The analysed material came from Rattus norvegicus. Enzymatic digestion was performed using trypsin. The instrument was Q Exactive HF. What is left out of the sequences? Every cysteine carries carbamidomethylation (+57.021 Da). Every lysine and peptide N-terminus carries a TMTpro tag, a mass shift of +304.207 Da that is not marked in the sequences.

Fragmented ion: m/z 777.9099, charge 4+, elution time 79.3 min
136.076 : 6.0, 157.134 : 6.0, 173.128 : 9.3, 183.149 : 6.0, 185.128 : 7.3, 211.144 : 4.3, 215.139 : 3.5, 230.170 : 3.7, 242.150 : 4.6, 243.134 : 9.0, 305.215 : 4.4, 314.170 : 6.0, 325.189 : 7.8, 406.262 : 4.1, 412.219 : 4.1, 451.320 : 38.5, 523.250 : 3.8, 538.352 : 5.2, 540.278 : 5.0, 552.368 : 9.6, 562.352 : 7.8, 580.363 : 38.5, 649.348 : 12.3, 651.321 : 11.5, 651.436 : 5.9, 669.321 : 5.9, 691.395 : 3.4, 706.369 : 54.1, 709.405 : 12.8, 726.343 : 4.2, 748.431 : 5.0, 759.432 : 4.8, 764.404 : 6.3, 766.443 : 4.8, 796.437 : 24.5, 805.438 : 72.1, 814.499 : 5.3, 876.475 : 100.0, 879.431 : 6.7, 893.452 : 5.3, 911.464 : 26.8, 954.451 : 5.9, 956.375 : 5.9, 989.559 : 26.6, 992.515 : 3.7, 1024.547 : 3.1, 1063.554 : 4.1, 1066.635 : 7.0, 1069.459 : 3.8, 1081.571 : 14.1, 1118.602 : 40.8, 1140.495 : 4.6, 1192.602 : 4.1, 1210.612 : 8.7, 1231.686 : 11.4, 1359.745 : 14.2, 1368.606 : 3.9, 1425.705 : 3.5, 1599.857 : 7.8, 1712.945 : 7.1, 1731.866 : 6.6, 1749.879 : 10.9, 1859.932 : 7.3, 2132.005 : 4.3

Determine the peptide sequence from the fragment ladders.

The precursor is at m/z 777.9099, its charge is 4+, and its neutral mass is 3107.610 Da.

y ions: C-terminus first, starting mass water plus a proton (19.018):
y1 451.320: +432.302 = K(+304.21)
y2 580.363: +129.043 = E
y3 709.405: +129.042 = E
y4 796.437: +87.032 = S
y5 911.464: +115.027 = D
y6 1024.547: +113.083 = L/I
y7 1081.571: +57.024 = G
y8 1210.612: +129.041 = E
y10 1425.705: +215.093 = a gap consistent with N + T, or Q + S
y? 1749.879: +324.174 = a gap, not read here
End of the y ladder to MH+: 1358.74 = a gap, not read here

b fragments, read from the N-terminus, starting with one proton (1.007):
b1 406.262: +405.255 = T with the terminal +304.21
b3 649.348: +243.086 = a gap consistent with D + Q, or E + N, or G + W
b4 706.369: +57.021 = G
b5 805.438: +99.069 = V
b6 876.475: +71.037 = A
b7 989.559: +113.084 = L/I
b8 1118.602: +129.043 = E
b9 1231.686: +113.084 = L/I
b10 1359.745: +128.059 = Q

What the steps support is T[gap 243.086]GVALELQ[gap 324.174][gap 215.093]EGLDSEEK; they leave the rest open. I and L are not distinguished.

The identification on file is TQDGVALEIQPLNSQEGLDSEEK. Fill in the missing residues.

The gap of 243.086 is QD, calculated 243.086.
The gap of 324.174 is PLN, calculated 324.180.
The gap of 215.093 is SQ, calculated 215.091.
Calculated mass 3107.612 Da; observed 3107.610 Da.

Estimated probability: 99%
Peak assignments: 876.475 b6, 805.438 b5, 706.369 b4, 1118.602 b8, 451.320 y1, 580.363 y2, 911.464 y5, 989.559 b7, 796.437 y4, 1359.745 b10, 1081.571 y7, 709.405 y3, 649.348 b3, 1231.686 b9, 1749.879 y13, 243.134 int LE, 1210.612 y8, 325.189 int PLN, 562.352 y2-H2O, 1859.932 y14-H2O, 185.128 int AL, 1731.866 y13-H2O, 157.134 int AL-CO, 314.170 int ALE, 183.149 int PL-CO, 669.321 int PLNSQE, 893.452 y5-H2O, 540.278 int PLNSQ, 242.150 int IQ, 305.215 tag ion, 211.144 int PL, 1063.554 y7-H2O, 1192.602 y8-H2O, 412.219 int PLNS, 406.262 b1, 1425.705 y10, 215.139 int LE-CO, 691.395 y3-H2O, 1024.547 y6